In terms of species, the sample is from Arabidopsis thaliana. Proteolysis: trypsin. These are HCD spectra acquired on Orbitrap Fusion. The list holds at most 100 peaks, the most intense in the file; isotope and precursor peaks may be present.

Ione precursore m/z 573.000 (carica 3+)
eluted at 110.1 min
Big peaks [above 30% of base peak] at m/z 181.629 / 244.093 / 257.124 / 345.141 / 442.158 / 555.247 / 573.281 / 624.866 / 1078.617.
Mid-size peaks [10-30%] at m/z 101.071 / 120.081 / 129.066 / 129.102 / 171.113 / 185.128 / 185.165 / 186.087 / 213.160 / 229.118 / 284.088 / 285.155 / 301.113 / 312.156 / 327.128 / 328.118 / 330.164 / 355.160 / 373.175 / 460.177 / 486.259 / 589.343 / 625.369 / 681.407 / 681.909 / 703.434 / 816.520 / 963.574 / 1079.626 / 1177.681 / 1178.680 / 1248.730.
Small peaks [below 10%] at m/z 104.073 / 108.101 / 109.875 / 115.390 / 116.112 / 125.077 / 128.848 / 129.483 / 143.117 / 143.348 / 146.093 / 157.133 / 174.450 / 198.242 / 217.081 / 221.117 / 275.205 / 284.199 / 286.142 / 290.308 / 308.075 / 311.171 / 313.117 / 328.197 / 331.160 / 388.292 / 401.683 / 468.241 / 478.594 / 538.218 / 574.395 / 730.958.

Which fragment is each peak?
  275.205 y2 +KK
  388.292 y3 +I
  703.434 y6 +ESV
  816.520 y7 +I
  963.574 y8 +F
  1078.617 y9 +D
  1177.681 y10 +V
  589.343 y10 2+
  1248.730 y11 +A
  624.866 y11 2+
  681.407 y12 2+ +I
  129.066 b2 +AG
  257.124 b3 +Q
  129.102 y1-H2O
  101.071 a2
  284.199 VIA internal
  285.155 GQV internal
  312.156 IES-H2O internal
  330.164 IES internal
  120.081 imm F
  625.369 y11 2+ isotope
  681.909 y12 2+ isotope
  1079.626 y9 isotope
  1178.680 y10 isotope

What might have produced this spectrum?
1) AGQVIAVDFIESVIKK	99%

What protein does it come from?
Phosphoethanolamine N-methyltransferase 3 (NMT3, Q9C6B9), residues 74 to 89 (other genes whose proteins hold it: 4).

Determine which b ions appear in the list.
b2 and b3.

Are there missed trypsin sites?
Count: 1. Location: after K15.

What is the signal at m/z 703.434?
At m/z 703.434 the ion is y6, which denotes the last 6 residues (ESVIKK), charge 1+.